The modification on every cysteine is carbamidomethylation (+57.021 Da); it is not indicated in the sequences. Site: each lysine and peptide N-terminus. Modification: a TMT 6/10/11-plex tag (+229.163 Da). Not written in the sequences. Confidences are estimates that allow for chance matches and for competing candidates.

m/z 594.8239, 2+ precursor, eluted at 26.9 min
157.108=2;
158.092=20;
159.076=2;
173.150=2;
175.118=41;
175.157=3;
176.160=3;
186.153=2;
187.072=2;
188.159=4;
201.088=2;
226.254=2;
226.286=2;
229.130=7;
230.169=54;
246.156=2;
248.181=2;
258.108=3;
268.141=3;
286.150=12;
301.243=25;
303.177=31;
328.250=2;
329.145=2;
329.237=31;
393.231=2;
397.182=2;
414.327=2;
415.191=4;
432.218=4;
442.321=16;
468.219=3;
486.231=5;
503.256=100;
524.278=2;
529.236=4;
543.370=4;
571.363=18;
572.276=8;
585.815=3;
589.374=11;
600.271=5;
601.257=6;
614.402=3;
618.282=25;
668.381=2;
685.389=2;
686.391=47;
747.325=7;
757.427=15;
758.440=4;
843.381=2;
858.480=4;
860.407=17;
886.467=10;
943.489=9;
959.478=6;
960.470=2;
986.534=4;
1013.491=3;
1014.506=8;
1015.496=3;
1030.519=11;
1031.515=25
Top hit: VLEN(+0.98)AEGAR (0.99)
PTMs: deamidation on N4
Monoisotopic mass: 1187.6349 Da
Precursor error: -1.4 ppm
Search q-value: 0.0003
Protein match: Stress-70 protein, mitochondrial (HSPA9, P38646)
Taxon: Homo sapiens
Peak labels:
157.108	y1-18
158.092	y1-17
159.076	int(N(+0.98)A-28)
175.118	y1
187.072	int(N(+0.98)A)
201.088	int(AE)
229.130	y2-17
230.169	intact tag
246.156	y2
258.108	int(AEG)
286.150	y3-17
301.243	a1
303.177	y3
329.145	int(AEGA)
329.237	b1
414.327	a2
415.191	y4-17
432.218	y4
442.321	b2
486.231	y5-17
503.256	y5
543.370	a3
571.363	b3
585.815	p-18^2
600.271	y6-18
601.257	y6-17
618.282	y6
668.381	b4-18
686.391	b4
747.325	y7
757.427	b5
843.381	y8-17
858.480	a6
860.407	y8
886.467	b6
943.489	b7

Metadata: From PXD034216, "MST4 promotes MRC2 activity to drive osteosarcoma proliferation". The sample analysed here came from Homo sapiens. The sample: strain: SaOS-2; material: osteosarcoma cells; tmt mix: MST4 overexpression and empty vector control, three replicates each. The protease here was trypsin. How were the spectra acquired? On Orbitrap Fusion, using HCD.